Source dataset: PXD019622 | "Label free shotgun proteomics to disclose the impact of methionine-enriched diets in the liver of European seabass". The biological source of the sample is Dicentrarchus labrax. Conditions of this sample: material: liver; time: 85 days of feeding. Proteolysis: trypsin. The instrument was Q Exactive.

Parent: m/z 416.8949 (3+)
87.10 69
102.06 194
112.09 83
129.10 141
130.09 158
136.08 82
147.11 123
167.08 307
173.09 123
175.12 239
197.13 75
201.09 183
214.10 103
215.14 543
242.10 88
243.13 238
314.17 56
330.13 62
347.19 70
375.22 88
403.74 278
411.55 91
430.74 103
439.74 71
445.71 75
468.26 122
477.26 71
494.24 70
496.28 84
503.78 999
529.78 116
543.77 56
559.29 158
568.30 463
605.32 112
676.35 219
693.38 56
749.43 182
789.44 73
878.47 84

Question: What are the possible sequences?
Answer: LEAEIAQYRR
Posterior probability: 99%
Lower-ranked matches: none

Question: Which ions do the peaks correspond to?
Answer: y8++ 503.78, a2 215.14, y9++ 568.30, y6++ 403.74, y1 175.12, b2 243.13, y5-NH3 676.35, imm(E) 102.06, EA internal 201.09, y9-H2O++ 559.29, EA-CO internal 173.09, y7++ 468.26, y4-NH3 605.32, imm(R-NH3) 112.09, imm(Y) 136.08, y6-NH3 789.44, y3-NH3 477.26, y5++ 347.19, EAE internal 330.13, b3 314.17, y5 693.38

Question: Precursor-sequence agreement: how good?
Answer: Theoretical m/z 416.8947; mass error +0.5 ppm.